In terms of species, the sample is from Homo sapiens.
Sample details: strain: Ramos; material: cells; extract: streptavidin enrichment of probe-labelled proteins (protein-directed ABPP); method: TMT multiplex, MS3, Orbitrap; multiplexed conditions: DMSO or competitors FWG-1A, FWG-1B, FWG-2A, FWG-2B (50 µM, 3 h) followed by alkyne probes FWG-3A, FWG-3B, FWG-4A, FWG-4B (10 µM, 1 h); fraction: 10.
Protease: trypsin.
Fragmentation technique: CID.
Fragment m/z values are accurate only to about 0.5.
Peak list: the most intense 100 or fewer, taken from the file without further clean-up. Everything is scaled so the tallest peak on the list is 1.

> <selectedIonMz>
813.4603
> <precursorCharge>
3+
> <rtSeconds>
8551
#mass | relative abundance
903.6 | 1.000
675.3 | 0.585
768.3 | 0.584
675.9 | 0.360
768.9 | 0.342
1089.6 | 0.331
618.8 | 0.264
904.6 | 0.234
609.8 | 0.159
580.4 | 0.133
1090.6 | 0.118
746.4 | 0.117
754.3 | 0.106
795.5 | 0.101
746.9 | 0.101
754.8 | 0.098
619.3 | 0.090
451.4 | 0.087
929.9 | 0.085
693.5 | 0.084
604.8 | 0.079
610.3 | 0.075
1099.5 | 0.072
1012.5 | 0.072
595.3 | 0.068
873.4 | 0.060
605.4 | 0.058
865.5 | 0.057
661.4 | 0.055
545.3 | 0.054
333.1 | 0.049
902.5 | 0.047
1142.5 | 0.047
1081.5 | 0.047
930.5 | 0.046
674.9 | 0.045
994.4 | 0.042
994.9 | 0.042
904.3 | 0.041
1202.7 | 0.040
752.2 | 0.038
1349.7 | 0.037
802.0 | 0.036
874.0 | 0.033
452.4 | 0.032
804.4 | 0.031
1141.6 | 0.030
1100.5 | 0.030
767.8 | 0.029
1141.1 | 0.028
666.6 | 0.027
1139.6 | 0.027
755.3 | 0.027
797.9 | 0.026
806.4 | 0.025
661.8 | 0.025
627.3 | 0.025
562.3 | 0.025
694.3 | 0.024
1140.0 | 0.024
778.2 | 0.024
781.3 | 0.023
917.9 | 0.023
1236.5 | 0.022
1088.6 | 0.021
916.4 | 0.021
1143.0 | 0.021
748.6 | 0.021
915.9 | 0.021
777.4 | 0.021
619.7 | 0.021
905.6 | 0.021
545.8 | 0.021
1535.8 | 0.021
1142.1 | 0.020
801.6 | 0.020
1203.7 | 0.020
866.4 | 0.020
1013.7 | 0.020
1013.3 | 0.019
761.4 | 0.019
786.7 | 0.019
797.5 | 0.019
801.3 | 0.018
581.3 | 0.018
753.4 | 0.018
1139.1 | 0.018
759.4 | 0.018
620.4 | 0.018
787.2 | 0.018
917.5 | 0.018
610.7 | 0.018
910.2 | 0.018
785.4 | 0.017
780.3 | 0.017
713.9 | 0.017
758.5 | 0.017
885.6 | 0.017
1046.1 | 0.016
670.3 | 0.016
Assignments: 451.4 -> y1, 580.4 -> y2, 693.5 -> y3, 806.4 -> y4, 903.6 -> y5, 1089.6 -> y6, 545.3 -> y6^2, 1202.7 -> y7, 605.4 -> b3, 865.5 -> b5, 1012.5 -> b6, 1099.5 -> b7, 618.8 -> b8^2, 1349.7 -> b9, 675.3 -> b9^2, 1535.8 -> b10, 768.3 -> b10^2, 929.9 -> b13^2, 562.3 -> y2-H2O, 1081.5 -> b7-H2O, 609.8 -> b8-H2O^2, 581.3 -> y2 iso1, 694.3 -> y3 iso1, 866.4 -> b5 iso1, 1013.3 -> b6 iso1, 1090.6 -> y6 iso1, 1100.5 -> b7 iso1, 1203.7 -> y7 iso1
Peptide matches:
1. [+304.2071]-GNEFLFSHLWPLIEK[+304.2071] (confidence 99%)
Calculated mass: 2437.3655 Da | Intensity explained: 55% | Bond coverage: 11 of 14 | Organism: Homo sapiens | Neutral mass: 2437.359 Da